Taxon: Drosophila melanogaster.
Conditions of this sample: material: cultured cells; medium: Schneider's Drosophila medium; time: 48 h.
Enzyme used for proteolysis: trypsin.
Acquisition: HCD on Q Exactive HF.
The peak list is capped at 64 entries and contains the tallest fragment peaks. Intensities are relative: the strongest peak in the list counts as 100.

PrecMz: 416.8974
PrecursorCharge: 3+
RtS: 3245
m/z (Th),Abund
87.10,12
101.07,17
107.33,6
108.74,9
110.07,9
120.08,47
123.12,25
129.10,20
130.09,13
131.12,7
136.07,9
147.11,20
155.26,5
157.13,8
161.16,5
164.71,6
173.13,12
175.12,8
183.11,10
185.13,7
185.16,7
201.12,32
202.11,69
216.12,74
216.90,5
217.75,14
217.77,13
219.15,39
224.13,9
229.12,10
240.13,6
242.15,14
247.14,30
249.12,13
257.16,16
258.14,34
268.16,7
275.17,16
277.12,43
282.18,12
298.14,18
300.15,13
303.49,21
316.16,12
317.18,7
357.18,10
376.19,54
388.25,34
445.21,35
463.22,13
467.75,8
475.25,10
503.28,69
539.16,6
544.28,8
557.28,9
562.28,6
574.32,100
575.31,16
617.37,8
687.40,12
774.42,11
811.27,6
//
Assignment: VFEVSLADLQK, 90%
Chemical formula: C57H93N13O18
Precursor error: -4.6 ppm
Matched intensity: 61%
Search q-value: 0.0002
From protein: Small ribosomal subunit protein eS1 (RpS3A, P55830)
Residues: 66-76
Species: Drosophila melanogaster
Observed mass: 1247.670 Da
Identified fragments:
147.11 → y1
275.17 → y2
388.25 → y3
503.28 → y4
574.32 → y5
687.40 → y6
774.42 → y7
575.31 → y10(2+)
247.14 → b2
376.19 → b3
475.25 → b4
129.10 → y1-18
130.09 → y1-17
258.14 → y2-17
557.28 → y5-17
544.28 → b5-18
219.15 → a2
157.13 → internal LA-28
173.13 → internal SL-28
183.11 → internal SL-18
185.13 → internal LA
201.12 → internal SL
229.12 → internal EV
242.15 → internal LQ
249.12 → internal FE-28
277.12 → internal FE
357.18 → internal DLQ
463.22 → internal FEVS
101.07 → imm(Q)
120.08 → imm(F)